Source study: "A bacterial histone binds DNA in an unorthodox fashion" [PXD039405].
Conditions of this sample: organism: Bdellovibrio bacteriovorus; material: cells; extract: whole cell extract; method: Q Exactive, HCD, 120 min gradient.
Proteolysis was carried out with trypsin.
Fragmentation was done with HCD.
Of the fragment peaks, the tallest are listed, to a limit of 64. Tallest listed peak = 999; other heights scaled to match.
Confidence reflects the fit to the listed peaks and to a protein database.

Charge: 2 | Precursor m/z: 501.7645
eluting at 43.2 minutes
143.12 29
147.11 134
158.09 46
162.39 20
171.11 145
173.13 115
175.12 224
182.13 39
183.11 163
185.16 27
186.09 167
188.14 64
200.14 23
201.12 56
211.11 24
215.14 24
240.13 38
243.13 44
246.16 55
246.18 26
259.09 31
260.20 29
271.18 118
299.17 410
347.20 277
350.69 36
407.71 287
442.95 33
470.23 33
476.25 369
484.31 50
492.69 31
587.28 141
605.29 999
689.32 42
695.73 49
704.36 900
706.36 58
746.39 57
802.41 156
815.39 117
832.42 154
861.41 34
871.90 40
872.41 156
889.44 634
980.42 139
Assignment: LGQVEETAR, confident
Calculated monoisotopic mass: 1001.5142 Da; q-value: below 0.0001; Protein match: Replication restart protein PriA (priA, A0A1Z3N3Z9); Species: Bdellovibrio bacteriovorus; Neutral mass: 1001.514 Da
Peak identities:
mz,ion
143.12,a2
158.09,y1-NH3
171.11,b2
175.12,y1
186.09,int. GQ
246.16,y2
259.09,int. EE
271.18,a3
299.17,b3
347.20,y3
407.71,y7-H2O^2
476.25,y4
587.28,y5-H2O
605.29,y5
704.36,y6
815.39,y7-NH3
832.42,y7
872.41,y8-NH3
889.44,y8